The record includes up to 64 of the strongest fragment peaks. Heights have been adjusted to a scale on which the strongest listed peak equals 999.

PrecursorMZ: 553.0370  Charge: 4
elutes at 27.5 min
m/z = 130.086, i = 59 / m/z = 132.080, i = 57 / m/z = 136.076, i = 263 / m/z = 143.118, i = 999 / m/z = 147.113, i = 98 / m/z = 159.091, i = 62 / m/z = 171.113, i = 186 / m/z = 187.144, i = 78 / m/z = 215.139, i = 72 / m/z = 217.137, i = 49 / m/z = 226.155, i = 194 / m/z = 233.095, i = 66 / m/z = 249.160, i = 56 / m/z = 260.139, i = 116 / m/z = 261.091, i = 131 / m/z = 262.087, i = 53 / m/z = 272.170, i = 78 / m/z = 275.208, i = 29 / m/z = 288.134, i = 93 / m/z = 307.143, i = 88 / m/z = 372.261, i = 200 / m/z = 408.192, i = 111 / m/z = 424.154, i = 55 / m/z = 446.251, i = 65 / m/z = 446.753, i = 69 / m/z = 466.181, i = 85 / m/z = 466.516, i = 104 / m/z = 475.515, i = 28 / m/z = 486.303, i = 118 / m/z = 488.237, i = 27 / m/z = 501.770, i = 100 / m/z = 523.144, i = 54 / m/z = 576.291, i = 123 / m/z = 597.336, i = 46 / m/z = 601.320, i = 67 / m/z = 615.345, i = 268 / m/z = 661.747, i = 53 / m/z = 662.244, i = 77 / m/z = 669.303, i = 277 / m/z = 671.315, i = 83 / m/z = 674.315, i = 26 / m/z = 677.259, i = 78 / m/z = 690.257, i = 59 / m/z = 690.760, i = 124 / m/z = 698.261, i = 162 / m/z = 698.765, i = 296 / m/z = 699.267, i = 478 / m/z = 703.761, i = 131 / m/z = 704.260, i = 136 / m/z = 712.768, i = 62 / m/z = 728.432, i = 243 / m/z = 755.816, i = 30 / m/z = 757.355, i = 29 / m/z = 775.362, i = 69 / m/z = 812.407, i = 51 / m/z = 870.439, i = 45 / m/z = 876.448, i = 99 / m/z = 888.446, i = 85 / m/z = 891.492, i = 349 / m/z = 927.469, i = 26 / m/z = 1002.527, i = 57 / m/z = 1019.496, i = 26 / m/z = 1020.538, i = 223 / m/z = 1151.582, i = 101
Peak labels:
147.113  y1
275.208  y2
372.261  y3
486.303  y4
615.345  y5
728.432  y6
891.492  y7
446.251  y7^2
1020.538  y8
1151.582  y9
576.291  y9^2
812.407  y13^2
876.448  y14^2
171.113  b2
130.086  y1-NH3
597.336  y5-H2O
1002.527  y8-H2O
501.770  y8-H2O^2
143.118  a2
187.144  internal IT-CO
215.139  internal IT
226.155  internal PK
233.095  internal ME-CO
260.139  internal TW-CO
261.091  internal ME
288.134  internal TW
424.154  internal MEY
488.237  internal KEET
136.076  imm Y
159.091  imm W
446.753  y7^2 M+1
Proposed peptide: GITWKEETLMEYLENPKK - almost certain, 99%
PTMs: none; Formula: C100H157N23O31S; Theoretical neutral mass: 2208.1137 Da; Error: +2.4 ppm; Matched intensity: 59%; Cleavages seen: 12 of 17; From protein: Cytochrome c (CYCS, P00004); Observed mass: 2208.119 Da; Order taken from the database: G1-I2, T3-W4, E6-L9

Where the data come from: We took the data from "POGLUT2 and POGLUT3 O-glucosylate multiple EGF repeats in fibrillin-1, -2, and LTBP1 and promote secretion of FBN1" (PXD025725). The origin of the sample is Homo sapiens. Sample details: strain: HEK293T; material: recombinant protein purified from conditioned medium; genotype: wild type; protein: FBN1 C-terminal fragment. The protease here was trypsin. MS instrument: Q Exactive | fragmentation: HCD.